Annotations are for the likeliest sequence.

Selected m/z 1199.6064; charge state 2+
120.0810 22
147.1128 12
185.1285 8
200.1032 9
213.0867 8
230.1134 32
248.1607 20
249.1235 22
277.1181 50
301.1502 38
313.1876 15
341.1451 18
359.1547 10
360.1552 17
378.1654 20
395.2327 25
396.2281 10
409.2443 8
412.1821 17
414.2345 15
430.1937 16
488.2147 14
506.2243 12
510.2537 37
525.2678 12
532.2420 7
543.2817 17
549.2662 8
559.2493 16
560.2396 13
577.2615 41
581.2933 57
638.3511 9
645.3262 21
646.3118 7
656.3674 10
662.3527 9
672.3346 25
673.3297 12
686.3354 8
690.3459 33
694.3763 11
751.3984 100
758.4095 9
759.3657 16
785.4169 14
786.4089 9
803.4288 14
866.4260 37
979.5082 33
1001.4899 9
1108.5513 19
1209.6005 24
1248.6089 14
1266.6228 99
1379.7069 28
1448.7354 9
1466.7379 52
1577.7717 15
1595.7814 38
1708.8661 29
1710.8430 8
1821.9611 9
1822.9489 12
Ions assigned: 147.1128 [y1 +K], 248.1607 [y2 +T], 395.2327 [y3 +F], 510.2537 [y4 +D], 581.2933 [y5 +A], 694.3763 [y6 +L], 751.3984 [y7 +G], 866.4260 [y8 +D], 979.5082 [y9 +L], 1108.5513 [y10 +E], 1209.6005 [y11 +T], 1266.6228 [y12 +G], 1379.7069 [y13 +L], 1466.7379 [y14 +S], 1595.7814 [y15 +E], 1708.8661 [y16 +L], 1821.9611 [y17 +L], 277.1181 [b2 +FE], 378.1654 [b3 +T], 506.2243 [b4 +Q], 577.2615 [b5 +A], 690.3459 [b6 +L], 803.4288 [b7 +L], 1248.6089 [y12-H2O], 1448.7354 [y14-H2O], 1577.7717 [y15-H2O], 360.1552 [b3-H2O], 488.2147 [b4-H2O], 559.2493 [b5-H2O], 560.2396 [b5-NH3], 672.3346 [b6-H2O], 785.4169 [b7-H2O], 786.4089 [b7-NH3], 1001.4899 [b9-H2O], 249.1235 [a2], 549.2662 [a5], 662.3527 [a6], 185.1285 [internal-AL], 200.1032 [internal-QA], 230.1134 [internal-TQ], 301.1502 [internal-TQA], 313.1876 [internal-QAL], 341.1451 [internal-ETQ-H2O], 359.1547 [internal-ETQ], 414.2345 [internal-TQAL], 430.1937 [internal-ETQA], 120.0810 [imm(F)], 1822.9489 [y17 13C]
Top hit: FETQALLESLGTELDGLADFTK
Estimated confidence: very strong
Mods: none
Monoisotopic mass: 2397.1951 Da
Matched intensity: 87%
Backbone bonds with an ion: 20 of 21
Observed mass: 2397.198 Da
Order not fixed by the main ion series: F1-E2

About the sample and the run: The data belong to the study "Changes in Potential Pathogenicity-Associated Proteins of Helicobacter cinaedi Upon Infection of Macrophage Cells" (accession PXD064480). Source species: Helicobacter cinaedi CCUG 18818 = ATCC BAA-847. Sample details: strain: ATCC BAA-847. The protease here was trypsin. Acquired on Q Exactive HF.